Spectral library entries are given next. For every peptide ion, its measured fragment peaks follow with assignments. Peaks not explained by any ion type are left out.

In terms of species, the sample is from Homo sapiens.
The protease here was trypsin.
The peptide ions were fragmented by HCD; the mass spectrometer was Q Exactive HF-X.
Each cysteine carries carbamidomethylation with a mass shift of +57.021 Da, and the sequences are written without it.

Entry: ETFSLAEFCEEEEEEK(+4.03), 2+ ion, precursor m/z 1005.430
213.088 26 b2-H2O
231.099 16 b2
447.190 34 b4-H2O
631.309 20 b6-H2O
667.314 14 y5
925.404 21 y7
1085.418 46 y8
1232.488 68 y9
1361.530 71 y10
1432.569 100 y11
1545.648 22 y12
1632.690 26 y13
Confidence: 0.99

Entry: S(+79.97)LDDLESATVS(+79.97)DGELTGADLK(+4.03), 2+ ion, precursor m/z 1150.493
264.223 29 y2
298.141 28 b3-H3PO4
379.249 22 y3
413.167 100 b4-H3PO4
507.308 46 y5
511.145 33 b4
526.254 55 b5-H3PO4
608.357 60 y6
655.296 58 b6-H3PO4
721.442 33 y7
813.370 20 b8-H3PO4
907.507 52 y9
1022.539 17 y10
1091.554 53 y11-H3PO4
1189.543 47 y11
1190.618 67 y12-H3PO4
1291.672 96 y13-H3PO4
1362.710 49 y14-H3PO4
1389.644 19 y13
1449.742 92 y15-H3PO4
1547.719 19 y15
1578.787 38 y16-H3PO4
Confidence: 0.99